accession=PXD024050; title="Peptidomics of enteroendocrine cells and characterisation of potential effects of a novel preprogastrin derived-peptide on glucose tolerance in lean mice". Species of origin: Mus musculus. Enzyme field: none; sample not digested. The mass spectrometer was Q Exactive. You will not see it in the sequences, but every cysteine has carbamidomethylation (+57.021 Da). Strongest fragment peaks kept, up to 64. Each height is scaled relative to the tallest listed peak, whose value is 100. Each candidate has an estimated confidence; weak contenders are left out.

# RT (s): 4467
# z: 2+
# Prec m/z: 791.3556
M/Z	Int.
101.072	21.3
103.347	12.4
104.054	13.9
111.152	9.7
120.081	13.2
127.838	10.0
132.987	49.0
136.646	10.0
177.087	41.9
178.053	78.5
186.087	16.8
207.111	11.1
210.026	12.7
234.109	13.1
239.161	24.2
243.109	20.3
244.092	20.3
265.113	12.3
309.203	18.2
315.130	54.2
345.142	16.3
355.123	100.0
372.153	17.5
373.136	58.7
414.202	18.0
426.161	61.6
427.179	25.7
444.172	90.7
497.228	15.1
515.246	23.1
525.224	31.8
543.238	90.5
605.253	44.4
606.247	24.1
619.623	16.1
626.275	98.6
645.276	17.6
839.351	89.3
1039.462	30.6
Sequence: EDQAVSISFGGQEGSA
Confidence: 0.90
Intensity explained: 64% | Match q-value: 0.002 | Observed mass: 1580.697 Da
Marked peaks: 101.07 immonium Q; 120.08 immonium F; 177.09 y2; 186.09 int(GQ); 234.11 y3; 243.11 int(GGQ); 244.09 int(DQ); 315.13 int(DQA); 345.14 a3; 355.12 b3-H2O; 372.15 int(GGQE); 373.14 b3; 426.16 b4-H2O; 444.17 b4; 515.25 a5; 525.22 b5-H2O; 543.24 b5; 605.25 y7; 839.35 y9; 1039.46 y11